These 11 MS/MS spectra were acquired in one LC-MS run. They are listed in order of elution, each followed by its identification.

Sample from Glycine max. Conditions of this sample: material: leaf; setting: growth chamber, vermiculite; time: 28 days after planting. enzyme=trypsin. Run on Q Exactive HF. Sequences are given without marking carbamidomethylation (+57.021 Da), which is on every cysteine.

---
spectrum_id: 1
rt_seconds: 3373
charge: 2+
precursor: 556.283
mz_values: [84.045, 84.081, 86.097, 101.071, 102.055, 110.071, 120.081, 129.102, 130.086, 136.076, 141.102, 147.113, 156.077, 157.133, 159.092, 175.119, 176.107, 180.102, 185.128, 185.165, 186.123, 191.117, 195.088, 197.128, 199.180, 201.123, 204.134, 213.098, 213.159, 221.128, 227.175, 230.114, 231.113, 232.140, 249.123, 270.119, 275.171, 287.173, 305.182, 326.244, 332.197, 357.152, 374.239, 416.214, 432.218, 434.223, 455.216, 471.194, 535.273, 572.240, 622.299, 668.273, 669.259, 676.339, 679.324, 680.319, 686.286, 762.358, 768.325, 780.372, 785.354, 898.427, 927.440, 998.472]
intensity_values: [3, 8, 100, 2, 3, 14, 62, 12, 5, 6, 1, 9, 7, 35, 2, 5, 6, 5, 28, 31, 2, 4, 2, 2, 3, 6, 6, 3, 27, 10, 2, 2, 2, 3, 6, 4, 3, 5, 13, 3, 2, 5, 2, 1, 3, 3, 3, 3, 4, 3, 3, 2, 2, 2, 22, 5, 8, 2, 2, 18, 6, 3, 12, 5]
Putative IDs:
- LAFTGSTETGK - 99%
Modifications: none
Intensity explained: 66%
Bond coverage: 10 of 10
Matched peaks:
| m/z | ion |
|---|---|
| 84.045 | imm E-H2O |
| 84.081 | imm K-NH3 |
| 86.097 | imm L/I |
| 102.055 | imm E |
| 120.081 | imm F |
| 129.102 | y1-H2O |
| 130.086 | y1-NH3 |
| 147.113 | y1 |
| 157.133 | a2 |
| 185.128 | b2 |
| 186.123 | y2-H2O |
| 204.134 | y2 |
| 221.128 | internal FT-CO |
| 231.113 | internal FT-H2O |
| 249.123 | internal FT |
| 287.173 | y3-H2O |
| 305.182 | y3 |
| 332.197 | b3 |
| 416.214 | y4-H2O |
| 434.223 | y4 |
| 455.216 | y9-H2O^2 |
| 535.273 | y5 |
| 622.299 | y6 |
| 679.324 | y7 |
| 762.358 | y8-H2O |
| 780.372 | y8 |
| 927.440 | y9 |
| 998.472 | y10 |

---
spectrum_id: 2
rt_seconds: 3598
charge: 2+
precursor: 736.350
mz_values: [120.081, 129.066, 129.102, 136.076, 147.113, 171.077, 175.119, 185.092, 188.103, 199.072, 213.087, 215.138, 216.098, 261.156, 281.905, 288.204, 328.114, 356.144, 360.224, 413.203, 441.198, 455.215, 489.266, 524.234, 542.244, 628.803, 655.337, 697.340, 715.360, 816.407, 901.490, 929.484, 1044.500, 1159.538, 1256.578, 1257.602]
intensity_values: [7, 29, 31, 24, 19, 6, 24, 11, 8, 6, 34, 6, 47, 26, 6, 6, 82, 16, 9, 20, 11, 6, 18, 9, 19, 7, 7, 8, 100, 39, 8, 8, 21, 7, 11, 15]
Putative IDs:
- TNPDDLTPEEVNK - 99%
Modifications: none
Intensity explained: 72%
Bond coverage: 9 of 12
Matched peaks:
| m/z | ion |
|---|---|
| 129.102 | y1-H2O |
| 147.113 | y1 |
| 185.092 | internal PD-CO |
| 188.103 | a2 |
| 199.072 | b2-NH3 |
| 213.087 | internal PD |
| 215.138 | internal LT |
| 216.098 | b2 |
| 261.156 | y2 |
| 328.114 | internal PDD |
| 356.144 | internal PEE |
| 360.224 | y3 |
| 441.198 | internal PDDL |
| 455.215 | internal PEEV |
| 489.266 | y4 |
| 542.244 | internal PDDLT |
| 628.803 | y11^2 |
| 715.360 | y6 |
| 816.407 | y7 |
| 929.484 | y8 |
| 1159.538 | y10 |

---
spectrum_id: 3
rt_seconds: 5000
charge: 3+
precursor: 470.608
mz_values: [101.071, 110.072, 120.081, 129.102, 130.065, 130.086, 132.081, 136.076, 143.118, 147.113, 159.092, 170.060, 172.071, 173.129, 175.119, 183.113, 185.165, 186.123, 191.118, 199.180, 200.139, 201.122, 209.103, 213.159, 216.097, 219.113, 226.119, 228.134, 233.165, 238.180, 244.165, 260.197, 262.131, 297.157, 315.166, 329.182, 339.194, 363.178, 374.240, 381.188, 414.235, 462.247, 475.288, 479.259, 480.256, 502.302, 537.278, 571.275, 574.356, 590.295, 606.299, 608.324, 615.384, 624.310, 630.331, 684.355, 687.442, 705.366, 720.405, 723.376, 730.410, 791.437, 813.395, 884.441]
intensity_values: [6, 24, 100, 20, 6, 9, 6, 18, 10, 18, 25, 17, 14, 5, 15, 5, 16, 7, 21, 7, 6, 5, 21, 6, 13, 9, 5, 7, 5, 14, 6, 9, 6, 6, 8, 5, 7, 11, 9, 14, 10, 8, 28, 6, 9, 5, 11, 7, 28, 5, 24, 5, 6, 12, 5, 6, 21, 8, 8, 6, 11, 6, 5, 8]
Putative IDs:
- HAATVGSVLVTNLK - 99%
Modifications: none
Intensity explained: 41%
Bond coverage: 11 of 13
Matched peaks:
| m/z | ion |
|---|---|
| 110.072 | imm H |
| 129.102 | y1-H2O |
| 130.086 | y1-NH3 |
| 147.113 | y1 |
| 209.103 | b2 |
| 260.197 | y2 |
| 262.131 | b3-H2O |
| 297.157 | internal VTN-H2O |
| 315.166 | internal VTN |
| 329.182 | internal TNL |
| 363.178 | b4-H2O |
| 374.240 | y3 |
| 381.188 | b4 |
| 462.247 | b5-H2O |
| 475.288 | y4 |
| 480.256 | b5 |
| 537.278 | b6 |
| 574.356 | y5 |
| 606.299 | b7-H2O |
| 624.310 | b7 |
| 687.442 | y6 |
| 705.366 | b8-H2O |
| 723.376 | b8 |

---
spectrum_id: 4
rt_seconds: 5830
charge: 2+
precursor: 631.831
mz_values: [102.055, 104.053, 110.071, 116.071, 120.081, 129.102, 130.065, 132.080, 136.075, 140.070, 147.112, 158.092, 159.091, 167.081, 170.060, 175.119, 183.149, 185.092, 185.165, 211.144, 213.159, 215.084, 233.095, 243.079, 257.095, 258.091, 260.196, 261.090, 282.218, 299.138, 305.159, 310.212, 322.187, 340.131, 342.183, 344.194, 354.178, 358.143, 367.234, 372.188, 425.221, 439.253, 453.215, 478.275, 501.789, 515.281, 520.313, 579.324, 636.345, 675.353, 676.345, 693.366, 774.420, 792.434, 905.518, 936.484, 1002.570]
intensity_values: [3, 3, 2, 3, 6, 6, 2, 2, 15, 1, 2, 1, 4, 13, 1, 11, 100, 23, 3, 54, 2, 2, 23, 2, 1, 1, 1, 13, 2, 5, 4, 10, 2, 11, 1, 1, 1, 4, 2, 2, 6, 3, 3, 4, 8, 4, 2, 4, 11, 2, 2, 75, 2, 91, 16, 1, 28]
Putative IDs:
- EMPIVGGTGVFR - 99%
Modifications: none
Intensity explained: 82%
Bond coverage: 9 of 11
Matched peaks:
| m/z | ion |
|---|---|
| 102.055 | a1 |
| 104.053 | imm M |
| 120.081 | imm F |
| 158.092 | y1-NH3 |
| 175.119 | y1 |
| 183.149 | internal PI-CO |
| 185.165 | internal IV-CO |
| 211.144 | internal PI |
| 213.159 | internal IV |
| 233.095 | a2 |
| 243.079 | b2-H2O |
| 261.090 | b2 |
| 305.159 | y2-NH3 |
| 310.212 | internal PIV |
| 322.187 | y2 |
| 340.131 | b3-H2O |
| 342.183 | internal MPI |
| 358.143 | b3 |
| 367.234 | internal PIVG |
| 453.215 | b4-H2O |
| 478.275 | y4 |
| 501.789 | y10^2 |
| 579.324 | y5 |
| 636.345 | y6 |
| 675.353 | y7-H2O |
| 676.345 | y7-NH3 |
| 693.366 | y7 |
| 774.420 | y8-H2O |
| 792.434 | y8 |
| 905.518 | y9 |
| 1002.570 | y10 |

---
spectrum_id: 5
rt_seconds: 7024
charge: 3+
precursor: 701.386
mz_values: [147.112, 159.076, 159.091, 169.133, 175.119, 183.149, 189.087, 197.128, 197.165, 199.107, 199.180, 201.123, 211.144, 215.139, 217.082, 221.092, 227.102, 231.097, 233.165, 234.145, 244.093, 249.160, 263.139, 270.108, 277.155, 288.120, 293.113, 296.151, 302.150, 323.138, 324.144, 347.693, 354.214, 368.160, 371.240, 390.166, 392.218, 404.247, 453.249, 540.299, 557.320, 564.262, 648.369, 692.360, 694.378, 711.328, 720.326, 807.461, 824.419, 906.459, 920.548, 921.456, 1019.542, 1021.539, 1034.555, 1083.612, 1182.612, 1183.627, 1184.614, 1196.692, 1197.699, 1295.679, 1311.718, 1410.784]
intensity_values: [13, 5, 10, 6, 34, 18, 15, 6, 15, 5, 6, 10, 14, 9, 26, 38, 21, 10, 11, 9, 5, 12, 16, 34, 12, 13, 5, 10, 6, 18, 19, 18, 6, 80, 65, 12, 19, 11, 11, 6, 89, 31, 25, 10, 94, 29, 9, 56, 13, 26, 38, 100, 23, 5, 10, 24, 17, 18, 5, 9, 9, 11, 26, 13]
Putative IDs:
- KLGTEYVDLYLIHWPVR - 99%
Modifications: none
Intensity explained: 54%
Bond coverage: 10 of 16
Matched peaks:
| m/z | ion |
|---|---|
| 159.076 | internal GT |
| 159.091 | imm W |
| 169.133 | internal PV-CO |
| 175.119 | y1 |
| 197.128 | internal PV |
| 231.097 | internal TE |
| 249.160 | internal LY-CO |
| 263.139 | internal YV |
| 270.108 | internal GTE-H2O |
| 277.155 | internal LY |
| 288.120 | internal GTE |
| 293.113 | internal EY |
| 296.151 | internal HW-CO |
| 324.144 | internal HW |
| 347.693 | y5^2 |
| 354.214 | y3-NH3 |
| 371.240 | y3 |
| 557.320 | y4 |
| 692.360 | b6 |
| 694.378 | y5 |
| 807.461 | y6 |
| 906.459 | b8 |
| 920.548 | y7 |
| 1019.542 | b9 |
| 1083.612 | y8 |
| 1182.612 | b10 |
| 1196.692 | y9 |
| 1197.699 | y9 M+1 |
| 1295.679 | b11 |
| 1311.718 | y10 |
| 1410.784 | y11 |

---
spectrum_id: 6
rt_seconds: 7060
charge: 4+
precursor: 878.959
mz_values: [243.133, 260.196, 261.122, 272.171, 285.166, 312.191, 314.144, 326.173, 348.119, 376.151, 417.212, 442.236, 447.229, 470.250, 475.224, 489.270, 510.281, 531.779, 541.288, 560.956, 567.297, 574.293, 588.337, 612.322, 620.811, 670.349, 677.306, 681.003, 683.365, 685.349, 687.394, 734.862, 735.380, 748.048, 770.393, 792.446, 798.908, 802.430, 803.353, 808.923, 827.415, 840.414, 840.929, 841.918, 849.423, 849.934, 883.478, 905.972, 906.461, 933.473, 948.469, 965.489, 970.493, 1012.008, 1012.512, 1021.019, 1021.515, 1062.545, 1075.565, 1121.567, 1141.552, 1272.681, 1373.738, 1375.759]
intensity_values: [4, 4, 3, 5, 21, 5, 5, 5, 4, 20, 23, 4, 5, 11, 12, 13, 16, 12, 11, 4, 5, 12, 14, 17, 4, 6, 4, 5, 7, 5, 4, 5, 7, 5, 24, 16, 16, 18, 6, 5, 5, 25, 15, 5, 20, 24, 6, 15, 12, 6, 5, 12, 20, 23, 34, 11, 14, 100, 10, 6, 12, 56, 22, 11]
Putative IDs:
- RQPQGPKPGFM[Oxidation]VEGATLETVTPIPYDVVNDLK - 98%
Modifications: oxidation on M11
Intensity explained: 67%
Bond coverage: 21 of 31
Matched peaks:
| m/z | ion |
|---|---|
| 243.133 | internal LE |
| 260.196 | y2 |
| 261.122 | internal PY |
| 285.166 | b2 |
| 312.191 | internal TPI |
| 376.151 | internal M[Oxidation]VE |
| 447.229 | b12^3 |
| 489.270 | y4 |
| 510.281 | b4 |
| 531.779 | y9^2 |
| 567.297 | b5 |
| 588.337 | y5 |
| 620.811 | b11^2 |
| 670.349 | b12^2 |
| 681.003 | b19^3 |
| 687.394 | y6 |
| 734.862 | b13^2 |
| 792.446 | b7 |
| 798.908 | b15^2 |
| 802.430 | y7 |
| 840.414 | b16-H2O^2 |
| 849.423 | b16^2 |
| 905.972 | b17^2 |
| 948.469 | y8-NH3 |
| 965.489 | y8 |
| 970.493 | b18^2 |
| 1012.008 | b19-H2O^2 |
| 1012.512 | b19-NH3^2 |
| 1021.019 | b19^2 |
| 1021.515 | b19^2 M+1 |
| 1062.545 | y9 |
| 1075.565 | b10-H2O |
| 1272.681 | y11 |
| 1373.738 | y12 |

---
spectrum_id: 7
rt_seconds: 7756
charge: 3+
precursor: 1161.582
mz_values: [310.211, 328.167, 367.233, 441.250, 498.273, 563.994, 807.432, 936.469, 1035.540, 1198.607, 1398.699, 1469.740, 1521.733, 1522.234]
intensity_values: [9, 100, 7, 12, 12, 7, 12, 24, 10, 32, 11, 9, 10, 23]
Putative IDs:
- MPVIGMGTSVENRPSNETLASIYVEAIEVGYR - 90%
Modifications: none
Intensity explained: 98%
Bond coverage: 9 of 31
Matched peaks:
| m/z | ion |
|---|---|
| 310.211 | internal PVI |
| 328.167 | b3 |
| 367.233 | internal PVIG |
| 441.250 | b4 |
| 498.273 | b5 |
| 807.432 | y7 |
| 936.469 | y8 |
| 1035.540 | y9 |
| 1198.607 | y10 |
| 1398.699 | y12 |
| 1469.740 | b14 |
| 1521.733 | y28^2 |
| 1522.234 | y28^2 M+1 |

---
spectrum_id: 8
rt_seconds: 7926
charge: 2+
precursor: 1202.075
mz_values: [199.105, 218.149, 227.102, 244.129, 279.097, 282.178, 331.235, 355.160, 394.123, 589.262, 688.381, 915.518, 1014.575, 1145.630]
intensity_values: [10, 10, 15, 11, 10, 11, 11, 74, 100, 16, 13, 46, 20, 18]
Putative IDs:
- YDDLPEQSFYMVGGIEEVIAK - 90%
Modifications: none
Intensity explained: 94%
Bond coverage: 8 of 20
Matched peaks:
| m/z | ion |
|---|---|
| 199.105 | internal PE-CO |
| 218.149 | y2 |
| 227.102 | internal PE |
| 279.097 | b2 |
| 331.235 | y3 |
| 355.160 | internal PEQ |
| 394.123 | b3 |
| 589.262 | internal PEQSF |
| 688.381 | y6 |
| 915.518 | y9 |
| 1014.575 | y10 |
| 1145.630 | y11 |

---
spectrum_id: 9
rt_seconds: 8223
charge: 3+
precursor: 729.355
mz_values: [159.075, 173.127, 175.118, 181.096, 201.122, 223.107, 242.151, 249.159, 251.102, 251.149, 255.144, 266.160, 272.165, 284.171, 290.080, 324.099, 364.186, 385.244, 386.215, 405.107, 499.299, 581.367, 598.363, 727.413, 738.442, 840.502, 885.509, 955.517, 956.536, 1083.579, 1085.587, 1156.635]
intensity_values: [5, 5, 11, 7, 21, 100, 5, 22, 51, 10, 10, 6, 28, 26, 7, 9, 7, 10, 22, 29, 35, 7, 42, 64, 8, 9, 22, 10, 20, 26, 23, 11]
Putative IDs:
- SYLYCEDVAEAFEVILHK - 90%
Modifications: only the fixed ones
Intensity explained: 42%
Bond coverage: 7 of 17
Matched peaks:
| m/z | ion |
|---|---|
| 223.107 | a2 |
| 251.102 | b2 |
| 266.160 | y2-H2O |
| 284.171 | y2 |
| 364.186 | b3 |
| 405.107 | internal CED |
| 738.442 | y6 |
| 885.509 | y7 |
| 1085.587 | y9 |
| 1156.635 | y10 |

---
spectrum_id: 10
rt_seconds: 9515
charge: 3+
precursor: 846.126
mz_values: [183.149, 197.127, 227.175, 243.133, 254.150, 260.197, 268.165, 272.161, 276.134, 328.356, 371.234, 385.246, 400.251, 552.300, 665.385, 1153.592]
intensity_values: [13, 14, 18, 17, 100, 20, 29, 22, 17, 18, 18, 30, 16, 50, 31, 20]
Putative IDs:
- ATVLIETLPAVFQMDEILYELK - 90%
Modifications: none
Intensity explained: 86%
Bond coverage: 6 of 21
Matched peaks:
| m/z | ion |
|---|---|
| 227.175 | internal LI |
| 243.133 | internal IE |
| 254.150 | b3-H2O |
| 260.197 | y2 |
| 268.165 | internal PAV |
| 272.161 | b3 |
| 276.134 | internal FQ |
| 371.234 | y3-H2O |
| 385.246 | b4 |
| 552.300 | y4 |
| 665.385 | y5 |
| 1153.592 | y9 |

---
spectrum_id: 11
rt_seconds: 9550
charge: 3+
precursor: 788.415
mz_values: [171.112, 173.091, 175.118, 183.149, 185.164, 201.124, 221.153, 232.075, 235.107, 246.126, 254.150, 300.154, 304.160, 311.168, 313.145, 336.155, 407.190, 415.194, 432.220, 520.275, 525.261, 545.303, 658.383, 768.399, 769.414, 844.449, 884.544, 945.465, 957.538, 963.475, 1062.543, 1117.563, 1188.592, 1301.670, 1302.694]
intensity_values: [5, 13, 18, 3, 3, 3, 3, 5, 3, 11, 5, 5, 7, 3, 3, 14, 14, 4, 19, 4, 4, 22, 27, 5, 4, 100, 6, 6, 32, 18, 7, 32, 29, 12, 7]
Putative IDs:
- TAYALSEGLGVIACIGELLQER - 99%
Modifications: only the fixed ones
Intensity explained: 88%
Bond coverage: 15 of 21
Matched peaks:
| m/z | ion |
|---|---|
| 171.112 | internal GL |
| 173.091 | b2 |
| 175.118 | y1 |
| 201.124 | internal LS |
| 232.075 | internal AC |
| 235.107 | internal AY |
| 300.154 | internal EGL |
| 304.160 | y2 |
| 336.155 | b3 |
| 407.190 | b4 |
| 415.194 | y3-NH3 |
| 432.220 | y3 |
| 520.275 | b5 |
| 545.303 | y4 |
| 658.383 | y5 |
| 769.414 | y6-H2O |
| 844.449 | y7 |
| 945.465 | b10-H2O |
| 957.538 | y8 |
| 963.475 | b10 |
| 1062.543 | b11 |
| 1117.563 | y9 |
| 1188.592 | y10 |
| 1301.670 | y11 |